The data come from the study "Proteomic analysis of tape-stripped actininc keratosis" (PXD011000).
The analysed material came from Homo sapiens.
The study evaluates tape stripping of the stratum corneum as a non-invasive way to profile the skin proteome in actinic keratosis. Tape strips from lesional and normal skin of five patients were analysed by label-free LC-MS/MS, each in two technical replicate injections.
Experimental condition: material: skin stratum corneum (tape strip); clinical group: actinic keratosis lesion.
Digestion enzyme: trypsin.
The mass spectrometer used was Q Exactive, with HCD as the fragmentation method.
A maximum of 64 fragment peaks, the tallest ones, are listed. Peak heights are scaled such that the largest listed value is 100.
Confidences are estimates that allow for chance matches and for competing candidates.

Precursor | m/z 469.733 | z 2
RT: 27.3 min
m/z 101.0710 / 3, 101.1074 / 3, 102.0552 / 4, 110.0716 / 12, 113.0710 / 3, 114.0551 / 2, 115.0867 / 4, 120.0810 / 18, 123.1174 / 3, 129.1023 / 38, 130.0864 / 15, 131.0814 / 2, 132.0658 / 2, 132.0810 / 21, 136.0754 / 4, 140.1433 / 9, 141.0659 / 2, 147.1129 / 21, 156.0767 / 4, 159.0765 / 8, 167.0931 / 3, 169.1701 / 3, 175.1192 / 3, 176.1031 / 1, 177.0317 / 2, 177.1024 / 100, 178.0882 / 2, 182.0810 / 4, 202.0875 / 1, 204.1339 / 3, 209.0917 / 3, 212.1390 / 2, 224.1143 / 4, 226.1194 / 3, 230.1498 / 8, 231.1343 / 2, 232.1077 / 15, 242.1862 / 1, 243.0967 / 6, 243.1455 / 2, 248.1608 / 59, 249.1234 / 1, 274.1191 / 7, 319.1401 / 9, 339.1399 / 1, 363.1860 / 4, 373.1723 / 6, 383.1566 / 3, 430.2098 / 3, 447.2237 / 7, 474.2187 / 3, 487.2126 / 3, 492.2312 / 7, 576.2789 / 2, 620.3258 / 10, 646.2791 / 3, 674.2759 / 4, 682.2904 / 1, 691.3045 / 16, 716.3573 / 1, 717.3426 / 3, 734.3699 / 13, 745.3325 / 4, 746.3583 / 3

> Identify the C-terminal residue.
It is lysine (K).

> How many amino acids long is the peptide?
Residue count: 7.

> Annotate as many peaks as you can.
{"y1 +K": 147.1129, "y2 +T": 248.1608, "y3 +D": 363.1860, "y4 +E": 492.2312, "y5 +K": 620.3258, "y6 +N": 734.3699, "b2 +(cam)-FN": 319.1401, "b4 +KE": 576.2789, "b5 +D": 691.3045, "y1-H2O": 129.1023, "y1-NH3": 130.0864, "y2-H2O": 230.1498, "y2-NH3": 231.1343, "y4-H2O": 474.2187, "y6-H2O": 716.3573, "y6-NH3": 717.3426, "b3-NH3": 430.2098, "b5-NH3": 674.2759, "a1": 177.1024, "internal-NK": 243.1455, "internal-KED": 373.1723, "internal-NKED": 487.2126, "imm(K)": 101.1074, "imm(E)": 102.0552, "imm(F)": 120.0810}

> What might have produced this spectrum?
(cam)-FNKEDTK (0.90)

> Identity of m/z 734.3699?
The annotation at m/z 734.3699 is y6, which stands for the last 6 residues (NKEDTK), charge 1+.